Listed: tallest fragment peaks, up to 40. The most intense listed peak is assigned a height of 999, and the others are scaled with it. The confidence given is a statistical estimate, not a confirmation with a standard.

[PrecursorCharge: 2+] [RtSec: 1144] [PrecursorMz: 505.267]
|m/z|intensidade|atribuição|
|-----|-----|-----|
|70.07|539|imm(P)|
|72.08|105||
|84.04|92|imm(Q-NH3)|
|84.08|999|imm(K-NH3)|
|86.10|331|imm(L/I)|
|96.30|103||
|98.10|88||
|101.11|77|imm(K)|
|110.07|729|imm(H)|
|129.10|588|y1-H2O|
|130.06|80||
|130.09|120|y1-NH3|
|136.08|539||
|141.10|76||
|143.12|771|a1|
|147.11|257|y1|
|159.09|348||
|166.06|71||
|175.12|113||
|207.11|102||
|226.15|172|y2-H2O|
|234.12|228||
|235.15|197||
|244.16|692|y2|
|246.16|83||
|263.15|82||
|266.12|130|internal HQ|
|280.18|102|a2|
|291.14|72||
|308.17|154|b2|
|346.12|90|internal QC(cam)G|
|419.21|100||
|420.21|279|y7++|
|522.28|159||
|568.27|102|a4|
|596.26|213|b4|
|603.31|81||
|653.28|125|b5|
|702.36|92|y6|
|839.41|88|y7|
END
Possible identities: {"(cam)-LHQC(cam)GLPK": 0.90}
Molecular formula: C43H72N14O12S; Matched intensity: 72%; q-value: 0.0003; Organism: Escherichia coli; Neutral mass: 1008.519 Da; Residues whose order the peaks leave open: Q3-C4

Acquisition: Sample: Escherichia coli. Proteins were subjected to digestion with trypsin. Instrument and fragmentation method: Q Exactive, HCD.